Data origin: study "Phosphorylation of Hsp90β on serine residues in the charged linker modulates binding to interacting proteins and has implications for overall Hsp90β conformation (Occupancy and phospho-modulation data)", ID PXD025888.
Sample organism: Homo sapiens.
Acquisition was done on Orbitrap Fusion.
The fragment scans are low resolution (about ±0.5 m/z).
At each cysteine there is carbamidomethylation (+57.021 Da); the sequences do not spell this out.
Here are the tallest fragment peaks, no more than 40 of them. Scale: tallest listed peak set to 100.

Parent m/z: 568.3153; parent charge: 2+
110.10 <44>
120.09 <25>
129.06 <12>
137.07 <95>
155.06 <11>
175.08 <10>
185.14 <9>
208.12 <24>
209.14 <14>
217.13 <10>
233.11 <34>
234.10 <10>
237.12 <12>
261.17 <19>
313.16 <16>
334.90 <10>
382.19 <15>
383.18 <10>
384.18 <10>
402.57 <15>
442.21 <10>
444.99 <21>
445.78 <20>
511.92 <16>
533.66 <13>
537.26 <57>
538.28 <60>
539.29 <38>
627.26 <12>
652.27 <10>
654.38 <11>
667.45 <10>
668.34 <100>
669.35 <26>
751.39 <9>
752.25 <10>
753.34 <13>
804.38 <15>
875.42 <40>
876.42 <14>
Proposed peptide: IFAK(+8.01)PEEQR(+10.01)
Confidence: confident, 99%
Formula: C38[13C]12H80N8[15N]6O15
Theoretical neutral mass: 1134.6152 Da
Matched intensity: 37%
Bonds covered: 7 of 8
Source protein: Nucleolar GTP-binding protein 2 (GNL2, Q13823)
Protein's organism: Homo sapiens
Neutral mass: 1134.616 Da
Order taken from the database: P5-E6
Annotated peaks:
110.10 <44> (n/a)
120.09 <25> (imm. F)
129.06 <12> (n/a)
137.07 <95> (n/a)
155.06 <11> (n/a)
175.08 <10> (n/a)
185.14 <9> (y1)
208.12 <24> (n/a)
209.14 <14> (n/a)
217.13 <10> (n/a)
233.11 <34> (a2)
234.10 <10> (n/a)
237.12 <12> (n/a)
261.17 <19> (b2)
313.16 <16> (y2)
334.90 <10> (y5++)
382.19 <15> (n/a)
383.18 <10> (n/a)
384.18 <10> (n/a)
402.57 <15> (n/a)
442.21 <10> (y3)
444.99 <21> (n/a)
445.78 <20> (n/a)
511.92 <16> (y8++)
533.66 <13> (n/a)
537.26 <57> (n/a)
538.28 <60> (n/a)
539.29 <38> (n/a)
627.26 <12> (n/a)
652.27 <10> (n/a)
654.38 <11> (n/a)
667.45 <10> (n/a)
668.34 <100> (y5)
669.35 <26> (y5 13C)
751.39 <9> (n/a)
752.25 <10> (n/a)
753.34 <13> (n/a)
804.38 <15> (y6)
875.42 <40> (y7)
876.42 <14> (y7 13C)